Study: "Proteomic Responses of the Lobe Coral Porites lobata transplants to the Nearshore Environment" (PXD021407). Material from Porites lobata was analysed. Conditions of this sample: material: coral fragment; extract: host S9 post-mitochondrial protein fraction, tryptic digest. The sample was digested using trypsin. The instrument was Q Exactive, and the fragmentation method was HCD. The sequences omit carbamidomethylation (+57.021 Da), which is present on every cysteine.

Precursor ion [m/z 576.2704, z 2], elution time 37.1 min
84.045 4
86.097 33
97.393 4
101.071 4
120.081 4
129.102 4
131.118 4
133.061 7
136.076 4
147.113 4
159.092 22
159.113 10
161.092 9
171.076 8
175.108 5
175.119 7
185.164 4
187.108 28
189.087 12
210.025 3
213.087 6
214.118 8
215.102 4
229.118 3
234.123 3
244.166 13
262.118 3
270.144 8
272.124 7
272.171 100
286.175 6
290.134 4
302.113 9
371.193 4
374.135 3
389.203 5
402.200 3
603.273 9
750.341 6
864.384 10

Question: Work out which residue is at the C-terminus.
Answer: Arginine, i.e. R.

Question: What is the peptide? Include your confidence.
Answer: TSVNFTDDPR
Confidence: very high

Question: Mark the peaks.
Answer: y1 (175.119) | y2 (272.171) | y5 (603.273) | y6 (750.341) | y7 (864.384) | b2 (189.087) | b4 (402.200) | b2-H2O (171.076) | b3-H2O (270.144) | a2 (161.092) | int SV-CO (159.113) | int SV (187.108) | int DP (213.087) | int VN (214.118) | int NF-CO (234.123) | int NF (262.118) | imm F (120.081)